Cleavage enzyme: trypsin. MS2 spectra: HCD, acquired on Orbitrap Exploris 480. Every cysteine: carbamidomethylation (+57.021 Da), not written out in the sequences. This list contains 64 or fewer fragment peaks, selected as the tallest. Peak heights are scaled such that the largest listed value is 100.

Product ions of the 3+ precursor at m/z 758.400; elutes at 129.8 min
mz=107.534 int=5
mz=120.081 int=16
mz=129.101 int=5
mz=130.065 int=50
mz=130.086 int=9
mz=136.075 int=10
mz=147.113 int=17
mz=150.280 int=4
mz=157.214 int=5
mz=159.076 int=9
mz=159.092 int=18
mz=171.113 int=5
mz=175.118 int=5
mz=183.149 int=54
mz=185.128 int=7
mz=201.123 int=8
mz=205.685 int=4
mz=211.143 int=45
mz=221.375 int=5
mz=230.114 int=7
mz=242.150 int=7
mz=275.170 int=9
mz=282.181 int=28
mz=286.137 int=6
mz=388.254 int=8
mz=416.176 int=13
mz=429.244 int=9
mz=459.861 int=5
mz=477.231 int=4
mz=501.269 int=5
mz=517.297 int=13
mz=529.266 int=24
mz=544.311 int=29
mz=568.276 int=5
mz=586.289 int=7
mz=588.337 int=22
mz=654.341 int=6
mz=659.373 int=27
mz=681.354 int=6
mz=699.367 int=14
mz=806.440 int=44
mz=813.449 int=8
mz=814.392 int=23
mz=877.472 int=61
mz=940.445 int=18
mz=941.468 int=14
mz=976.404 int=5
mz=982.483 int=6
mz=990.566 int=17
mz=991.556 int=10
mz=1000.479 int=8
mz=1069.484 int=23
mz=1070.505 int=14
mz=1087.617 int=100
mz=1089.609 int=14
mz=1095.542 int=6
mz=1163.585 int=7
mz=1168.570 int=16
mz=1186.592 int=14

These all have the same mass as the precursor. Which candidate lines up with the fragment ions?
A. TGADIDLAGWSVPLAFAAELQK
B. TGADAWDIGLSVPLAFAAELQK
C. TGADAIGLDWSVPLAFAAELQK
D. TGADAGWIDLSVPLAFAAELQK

Option: C; peptide: TGADAIGLDWSVPLAFAAELQK.

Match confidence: high, 99%
Fragment assignments: immonium F = 120.081 | y1-H2O = 129.101 | y1-NH3 = 130.086 | y1 = 147.113 | b2 = 159.076 | immonium W = 159.092 | internal IG = 171.113 | internal PL-CO = 183.149 | internal AI = 185.128 | internal PL = 211.143 | b3 = 230.114 | internal LQ = 242.150 | y2 = 275.170 | internal PLA = 282.181 | y3 = 388.254 | b5 = 416.176 | a6 = 501.269 | y4 = 517.297 | b6 = 529.266 | y10++ = 544.311 | b7-H2O = 568.276 | b7 = 586.289 | y5 = 588.337 | y6 = 659.373 | b8-H2O = 681.354 | b8 = 699.367 | y7 = 806.440 | b9 = 814.392 | y8 = 877.472 | y9 = 990.566 | b10 = 1000.479 | b11-H2O = 1069.484 | y10 = 1087.617 | b12-H2O = 1168.570